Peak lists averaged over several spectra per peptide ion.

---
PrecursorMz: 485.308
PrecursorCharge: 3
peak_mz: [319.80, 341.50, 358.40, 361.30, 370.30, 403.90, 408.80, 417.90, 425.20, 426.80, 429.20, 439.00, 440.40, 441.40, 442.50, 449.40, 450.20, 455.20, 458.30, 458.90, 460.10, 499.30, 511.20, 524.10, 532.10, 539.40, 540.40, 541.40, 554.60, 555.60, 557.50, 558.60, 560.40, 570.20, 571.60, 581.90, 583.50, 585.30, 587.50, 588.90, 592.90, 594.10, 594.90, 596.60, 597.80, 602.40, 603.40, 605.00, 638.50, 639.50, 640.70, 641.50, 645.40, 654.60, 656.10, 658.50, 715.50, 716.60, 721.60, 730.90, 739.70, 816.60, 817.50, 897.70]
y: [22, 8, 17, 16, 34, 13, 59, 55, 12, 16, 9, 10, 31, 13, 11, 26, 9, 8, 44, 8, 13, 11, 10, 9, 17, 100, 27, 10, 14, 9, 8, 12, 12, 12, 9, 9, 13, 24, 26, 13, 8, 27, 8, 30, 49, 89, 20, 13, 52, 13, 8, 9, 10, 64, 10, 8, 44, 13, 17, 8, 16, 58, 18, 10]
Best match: RAVIVVTIDNLLK
Estimated confidence: secure
Modifications: none
Molecular formula: C66H120N18O18
Calculated mass: 1452.9028 Da
Backbone bonds with an ion: 7 of 12
Protein: Protein arg11, mitochondrial (arg11, P31318)
Species: Schizosaccharomyces pombe
Residues whose order the peaks leave open: R1-I4, D9-L11
Fragment annotation: [(319.80, "b6++"), (358.40, "y6++"), (370.30, "b7++"), (408.80, "y7++"), (417.90, "b8-H2O++"), (426.80, "b8++"), (440.40, "b4"), (441.40, "b4 M+1"), (458.30, "y8++"), (539.40, "b5"), (540.40, "b5 M+1"), (597.80, "b11++"), (602.40, "y5"), (603.40, "y5 M+1"), (638.50, "b6"), (639.50, "b6 M+1"), (654.60, "b12++"), (715.50, "y6"), (716.60, "y6 M+1"), (816.60, "y7"), (817.50, "y7 M+1")]

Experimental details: The specimen is from Schizosaccharomyces pombe. Fragment ions were generated by CID. The fragment scans are low resolution (about ±0.5 m/z).